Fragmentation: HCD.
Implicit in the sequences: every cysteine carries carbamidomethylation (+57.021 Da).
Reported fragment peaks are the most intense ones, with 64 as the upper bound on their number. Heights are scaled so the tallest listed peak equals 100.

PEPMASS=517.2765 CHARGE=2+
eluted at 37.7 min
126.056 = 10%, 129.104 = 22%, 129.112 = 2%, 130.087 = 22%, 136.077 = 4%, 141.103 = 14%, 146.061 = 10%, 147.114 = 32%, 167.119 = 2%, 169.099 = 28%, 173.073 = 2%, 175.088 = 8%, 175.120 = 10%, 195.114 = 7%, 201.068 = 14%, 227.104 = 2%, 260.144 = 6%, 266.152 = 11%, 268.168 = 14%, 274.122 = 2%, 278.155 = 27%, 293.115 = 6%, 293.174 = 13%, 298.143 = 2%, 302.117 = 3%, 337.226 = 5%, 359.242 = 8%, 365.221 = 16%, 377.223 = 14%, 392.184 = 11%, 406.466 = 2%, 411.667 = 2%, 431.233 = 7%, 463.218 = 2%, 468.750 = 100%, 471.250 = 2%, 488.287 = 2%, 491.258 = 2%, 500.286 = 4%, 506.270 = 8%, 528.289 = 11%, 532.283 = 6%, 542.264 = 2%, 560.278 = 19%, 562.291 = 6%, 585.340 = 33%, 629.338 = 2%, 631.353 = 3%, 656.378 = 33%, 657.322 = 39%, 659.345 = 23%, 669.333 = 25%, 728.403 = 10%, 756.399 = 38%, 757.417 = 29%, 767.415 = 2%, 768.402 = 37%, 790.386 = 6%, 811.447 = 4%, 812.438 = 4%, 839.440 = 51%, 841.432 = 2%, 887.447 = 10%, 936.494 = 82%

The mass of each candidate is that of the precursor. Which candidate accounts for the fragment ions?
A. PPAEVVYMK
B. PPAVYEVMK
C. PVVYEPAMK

B
Totals of matched b and y ions: 10 for A, 15 for B and 6 for C.

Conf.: 99%
Fragment annotation: 147.114 is y1, 278.155 is y2, 377.223 is y3, 506.270 is y4, 669.333 is y5, 768.402 is y6, 839.440 is y7, 936.494 is y8, 468.750 is y8(2+), 195.114 is b2, 266.152 is b3, 365.221 is b4, 528.289 is b5, 756.399 is b7, 887.447 is b8, 129.104 is y1-H2O, 130.087 is y1-NH3, 260.144 is y2-H2O, 167.119 is a2, 337.226 is a4, 728.403 is a7, 141.103 is PA-CO internal, 169.099 is PA internal, 268.168 is PAV internal, 293.115 is YE internal, 392.184 is VYE internal, 431.233 is PAVY internal, 491.258 is VYEV internal, 560.278 is PAVYE internal, 659.345 is PAVYEV internal, 136.077 is immonium Y